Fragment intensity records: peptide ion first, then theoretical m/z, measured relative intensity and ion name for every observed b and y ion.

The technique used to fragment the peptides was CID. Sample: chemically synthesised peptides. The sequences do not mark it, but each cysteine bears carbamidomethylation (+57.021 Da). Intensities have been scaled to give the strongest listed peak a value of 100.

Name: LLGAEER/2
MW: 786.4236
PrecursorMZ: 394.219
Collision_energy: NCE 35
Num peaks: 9
227.175 34 b2
284.197 2 b3
304.162 2 y2
337.677 2 y6(2+)
355.234 2 b4
433.204 4 y3
504.241 2 y4
561.263 100 y5
674.347 4 y6

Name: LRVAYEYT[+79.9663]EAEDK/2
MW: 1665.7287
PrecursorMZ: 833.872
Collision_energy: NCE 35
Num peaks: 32
262.140 23 y2
270.192 14 b2
366.706 2 b6(2+)
369.261 8 b3
391.182 18 y3
440.298 22 b4
448.237 4 b7(2+)
462.219 74 y4
468.173 4 y7(2+)
538.744 6 b8(2+)
591.262 67 y5
603.361 56 b5
614.226 6 y9(2+)
638.784 9 b10(2+)
649.745 14 y10(2+)
699.279 16 y11(2+)
703.305 16 b11(2+)
732.404 100 b6
760.819 29 b12(2+)
772.276 43 y6
777.330 23 y12(2+)
895.467 53 b7
935.339 26 y7
1064.382 2 y8
1076.481 9 b8
1205.524 22 b9
1227.445 23 y9
1276.561 24 b10
1298.482 13 y10
1397.551 15 y11
1405.604 56 b11
1520.630 41 b12

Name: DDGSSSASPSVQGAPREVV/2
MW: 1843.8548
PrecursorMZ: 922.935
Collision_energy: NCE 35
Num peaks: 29
375.115 1 b4
502.298 1 y4
549.179 2 b6
599.351 83 y5
613.330 1 y12(2+)
620.216 7 b7
670.388 7 y6
707.248 19 b8
727.410 38 y7
735.881 3 y15(2+)
750.340 1 b16(2+)
779.397 2 y16(2+)
807.908 6 y17(2+)
814.861 7 b17(2+)
855.468 67 y8
864.395 50 b18(2+)
891.333 2 b10
954.537 14 y9
990.401 13 b11
1041.569 5 y10
1118.460 14 b12
1138.621 100 y11
1175.481 4 b13
1225.654 49 y12
1246.518 41 b14
1296.691 10 y13
1383.723 7 y14
1470.755 2 y15
1499.672 1 b16

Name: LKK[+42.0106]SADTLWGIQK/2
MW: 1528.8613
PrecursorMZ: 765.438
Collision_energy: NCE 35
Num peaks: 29
242.186 8 b2
275.171 7 y2
388.255 5 y3
412.292 31 b3
423.248 1 y7(2+)
445.277 30 y4
480.761 2 y8(2+)
499.324 7 b4
543.303 1 b9(2+)
570.361 10 b5
571.814 6 b10(2+)
628.356 4 b11(2+)
631.356 35 y5
644.848 17 y11(2+)
685.388 32 b6
692.385 6 b12(2+)
708.896 35 y12(2+)
744.440 12 y6
786.436 6 b7
845.488 56 y7
899.520 20 b8
960.515 31 y8
1031.552 35 y9
1085.599 34 b9
1118.584 100 y10
1142.620 11 b10
1255.704 33 b11
1288.690 95 y11
1383.763 12 b12